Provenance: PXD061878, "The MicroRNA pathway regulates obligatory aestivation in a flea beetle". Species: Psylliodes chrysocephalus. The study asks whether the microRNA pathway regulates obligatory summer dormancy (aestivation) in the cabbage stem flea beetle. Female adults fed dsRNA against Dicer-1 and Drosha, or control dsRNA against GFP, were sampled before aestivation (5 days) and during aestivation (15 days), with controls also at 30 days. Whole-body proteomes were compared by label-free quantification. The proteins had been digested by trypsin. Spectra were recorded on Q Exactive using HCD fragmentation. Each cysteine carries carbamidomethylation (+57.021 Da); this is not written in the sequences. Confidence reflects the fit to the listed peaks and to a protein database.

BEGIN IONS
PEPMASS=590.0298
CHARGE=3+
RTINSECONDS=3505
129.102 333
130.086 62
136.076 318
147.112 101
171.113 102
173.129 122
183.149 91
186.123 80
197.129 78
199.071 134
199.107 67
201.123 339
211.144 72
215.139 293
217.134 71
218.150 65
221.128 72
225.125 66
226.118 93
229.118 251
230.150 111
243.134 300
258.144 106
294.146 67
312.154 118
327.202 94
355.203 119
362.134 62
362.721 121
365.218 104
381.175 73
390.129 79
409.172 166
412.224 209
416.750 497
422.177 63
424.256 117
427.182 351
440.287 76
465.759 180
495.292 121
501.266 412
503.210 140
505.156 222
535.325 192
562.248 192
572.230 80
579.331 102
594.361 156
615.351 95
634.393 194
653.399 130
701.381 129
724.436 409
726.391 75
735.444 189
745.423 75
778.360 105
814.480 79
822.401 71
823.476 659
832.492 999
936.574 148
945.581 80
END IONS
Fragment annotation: y1 +K (147.11); y2 +A (218.15); y3 +F (365.22); y5 +GL (535.33); y6 +V (634.39); y7 +T (735.44); y8 +P (832.49); y8²⁺ (416.75); y9 +L (945.58); b2 +TK (230.15); b3 +P (327.20); b4 +I (440.29); b7 +GGV (653.40); b8 +A (724.44); b8²⁺ (362.72); y1-H2O (129.10); y1-NH3 (130.09); y2-NH3 (201.12); y8-H2O (814.48); int. TVG (258.14); int. PIGGV (424.26); int. PIGGVA (495.29); int. PTVGLF (615.35)
Top candidate: TKPIGGVAVLPTVGLFAK
Chance of being right: 0.99
Calculated monoisotopic mass: 1767.0658 Da
Error: +1.0 ppm
Bonds covered: 13 of 17
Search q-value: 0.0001
Protein match: Moesin/ezrin/radixin homolog 1 (PSYICH_LOCUS12471, A0A9P0D1A4)
Residues: 416-433
Organism: Psylliodes chrysocephalus